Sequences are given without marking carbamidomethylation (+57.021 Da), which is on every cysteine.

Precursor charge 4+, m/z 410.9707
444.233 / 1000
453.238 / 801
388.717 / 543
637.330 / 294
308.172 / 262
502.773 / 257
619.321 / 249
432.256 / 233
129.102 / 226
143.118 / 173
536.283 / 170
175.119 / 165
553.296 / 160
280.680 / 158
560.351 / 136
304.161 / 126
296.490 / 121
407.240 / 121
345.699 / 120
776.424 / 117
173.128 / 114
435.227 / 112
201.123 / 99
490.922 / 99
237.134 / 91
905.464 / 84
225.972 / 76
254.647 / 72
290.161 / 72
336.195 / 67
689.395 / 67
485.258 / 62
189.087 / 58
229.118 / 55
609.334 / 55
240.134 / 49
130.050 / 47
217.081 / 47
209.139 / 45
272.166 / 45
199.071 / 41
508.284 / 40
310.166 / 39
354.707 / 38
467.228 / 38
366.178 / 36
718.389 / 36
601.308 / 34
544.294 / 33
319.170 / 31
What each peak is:
  175.12 y1
  304.16 y2
  432.26 y3
  560.35 y4
  280.68 y4(2+)
  689.40 y5
  776.42 y6
  388.72 y6(2+)
  905.46 y7
  453.24 y7(2+)
  502.77 y8(2+)
  553.30 y9(2+)
  490.92 y12(3+)
  308.17 b3
  407.24 b4
  536.28 b5
  637.33 b6
  319.17 b6(2+)
  272.17 y4-17(2+)
  336.20 y5-18(2+)
  444.23 y7-18(2+)
  544.29 y9-18(2+)
  290.16 b3-18
  619.32 b6-18
  310.17 b6-18(2+)
  718.39 b7-18
  143.12 a2
  508.28 a5
  609.33 a6
  173.13 internal TV-28
  189.09 internal ES-28
  199.07 internal ES-18
  201.12 internal TV
  209.14 internal HV-28
  217.08 internal ES
  229.12 internal VE
  237.13 internal HV
  366.18 internal HVE
  467.23 internal HVET
Assignment: GIHVETVESEKKER
Probability: 0.99
Mods: none | Chemical formula: C69H117N21O25 | Calculated mass: 1639.8529 Da | Precursor mass error: +0.5 ppm | Cleavages seen: 12 of 13 | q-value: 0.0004 | Precursor neutral mass: 1639.854 Da | Residues the ladder does not order: G1-I2

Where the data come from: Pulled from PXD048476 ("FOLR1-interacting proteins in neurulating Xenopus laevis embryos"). The sample material stems from Xenopus laevis. The study asks how folate receptor 1 (FOLR1) acts during neural tube formation beyond its role in folate transport. FOLR1 was immunoprecipitated from lysates of neurulating Xenopus laevis embryos, and the co-precipitated proteins were identified by LC-MS/MS. Control immunoprecipitations used anti-GFP antibody or normal rabbit IgG. Cleaved with trypsin. Acquisition instrument: Q Exactive.